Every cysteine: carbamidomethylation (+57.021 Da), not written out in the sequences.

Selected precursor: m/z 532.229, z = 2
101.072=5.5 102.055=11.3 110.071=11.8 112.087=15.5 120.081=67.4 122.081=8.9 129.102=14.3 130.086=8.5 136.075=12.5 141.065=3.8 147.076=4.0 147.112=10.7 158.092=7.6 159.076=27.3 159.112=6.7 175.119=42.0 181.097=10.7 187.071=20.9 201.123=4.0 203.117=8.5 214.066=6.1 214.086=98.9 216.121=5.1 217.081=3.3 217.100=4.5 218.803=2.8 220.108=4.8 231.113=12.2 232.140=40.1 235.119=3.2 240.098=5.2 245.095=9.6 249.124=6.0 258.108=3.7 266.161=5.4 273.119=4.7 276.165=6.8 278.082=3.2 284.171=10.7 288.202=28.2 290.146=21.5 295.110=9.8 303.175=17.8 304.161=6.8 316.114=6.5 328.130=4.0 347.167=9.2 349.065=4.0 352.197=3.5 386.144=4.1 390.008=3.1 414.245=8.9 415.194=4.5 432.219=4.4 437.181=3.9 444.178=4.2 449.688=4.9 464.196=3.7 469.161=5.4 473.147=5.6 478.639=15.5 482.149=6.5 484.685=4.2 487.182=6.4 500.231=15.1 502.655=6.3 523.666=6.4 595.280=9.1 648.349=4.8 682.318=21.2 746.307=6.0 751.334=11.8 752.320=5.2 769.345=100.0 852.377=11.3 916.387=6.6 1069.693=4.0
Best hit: FM[Oxidation]SSYEQR (0.99)
Formula: C45H66N12O16S
Cleavages seen: 7 of 7
Protein: Matrin-type domain-containing protein (AXG93_4360s1150, A0A176W311)
Protein positions: 149-156
Precursor neutral mass: 1062.443 Da
Order taken from the database: none
Ion assignments: y(1) 175.119; y(2) 303.175; y(3) 432.219; y(4) 595.280; y(5) 682.318; y(6) 769.345; y(7) 916.387; b(2) 295.110; y(1)-NH3 158.092; y(3)-NH3 415.194; y(6)-H2O 751.334; y(6)-NH3 752.320; y(7)-CH4SO 852.377; y(7)-H2O++ 449.688; b(2)-CH4SO 231.113; precursor-CH4SO++ 500.231; imm Q 101.072; imm E 102.055; imm R-NH3 112.087; imm F 120.081; imm Y 136.075

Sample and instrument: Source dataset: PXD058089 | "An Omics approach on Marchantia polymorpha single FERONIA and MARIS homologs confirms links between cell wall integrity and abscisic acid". Sample from Marchantia polymorpha. The sample: run type: fraction series; material: thallus with rhizoids; pooled conditions: Tak-1, Tak-2, Mpfer-1, Mpmri-1; extract: strong cation exchange fractionation; fraction: SCX fraction 6. Proteolytic enzyme: trypsin. Recorded with HCD fragmentation (instrument: Q Exactive Plus).